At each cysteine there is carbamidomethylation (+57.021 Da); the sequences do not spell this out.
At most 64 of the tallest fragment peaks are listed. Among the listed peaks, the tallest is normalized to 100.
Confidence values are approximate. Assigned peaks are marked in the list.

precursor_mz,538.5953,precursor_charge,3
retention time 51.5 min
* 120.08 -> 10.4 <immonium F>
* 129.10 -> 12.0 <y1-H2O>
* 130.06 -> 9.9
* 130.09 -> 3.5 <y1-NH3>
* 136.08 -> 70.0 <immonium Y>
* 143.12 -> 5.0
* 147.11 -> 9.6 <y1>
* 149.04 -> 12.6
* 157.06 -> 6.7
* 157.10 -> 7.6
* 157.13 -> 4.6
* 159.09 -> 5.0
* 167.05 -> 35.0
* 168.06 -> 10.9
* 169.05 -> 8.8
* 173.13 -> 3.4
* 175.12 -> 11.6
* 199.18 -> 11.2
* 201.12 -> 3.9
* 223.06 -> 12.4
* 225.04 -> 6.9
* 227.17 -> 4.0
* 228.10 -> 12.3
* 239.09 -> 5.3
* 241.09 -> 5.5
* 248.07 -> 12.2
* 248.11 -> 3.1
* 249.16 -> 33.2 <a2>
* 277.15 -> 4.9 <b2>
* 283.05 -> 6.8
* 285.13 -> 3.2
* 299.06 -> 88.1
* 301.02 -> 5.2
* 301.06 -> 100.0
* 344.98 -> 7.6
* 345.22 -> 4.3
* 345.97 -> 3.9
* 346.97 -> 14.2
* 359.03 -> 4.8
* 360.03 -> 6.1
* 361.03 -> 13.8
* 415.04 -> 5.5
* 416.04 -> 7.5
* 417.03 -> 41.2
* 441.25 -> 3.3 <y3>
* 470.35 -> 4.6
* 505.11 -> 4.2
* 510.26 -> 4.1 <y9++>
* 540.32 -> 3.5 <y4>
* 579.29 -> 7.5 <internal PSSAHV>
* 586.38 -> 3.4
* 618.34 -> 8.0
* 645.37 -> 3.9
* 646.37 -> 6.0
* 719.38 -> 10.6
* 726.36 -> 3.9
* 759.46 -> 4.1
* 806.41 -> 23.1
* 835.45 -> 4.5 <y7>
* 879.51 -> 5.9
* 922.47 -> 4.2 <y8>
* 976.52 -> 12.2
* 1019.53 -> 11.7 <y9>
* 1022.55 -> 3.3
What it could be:
* YLSCAPSSAHVFFK: 0.99
PTMs: only the fixed ones; Chemical formula: C75H108N18O20S; Precursor error: -4.2 ppm; Matched intensity: 23%; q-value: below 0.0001; Protein's organism: Nitrospira moscoviensis; Observed mass: 1612.764 Da; Residues the ladder does not order: Y1-L2, S3-A5, S8-H10

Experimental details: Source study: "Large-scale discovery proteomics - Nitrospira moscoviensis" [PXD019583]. Biological source: Nitrospira moscoviensis. Sample details: run type: fraction series; strain: M-1; genome: NZ_CP011801.1; material: cells; medium: NOB mineral salts medium with nitrite; setting: membrane bioreactor, steady state; extract: soluble protein fraction, high pH reversed-phase fractionated; fraction: high pH fraction 8. Proteins were cut into peptides with trypsin. Source instrument: Q Exactive.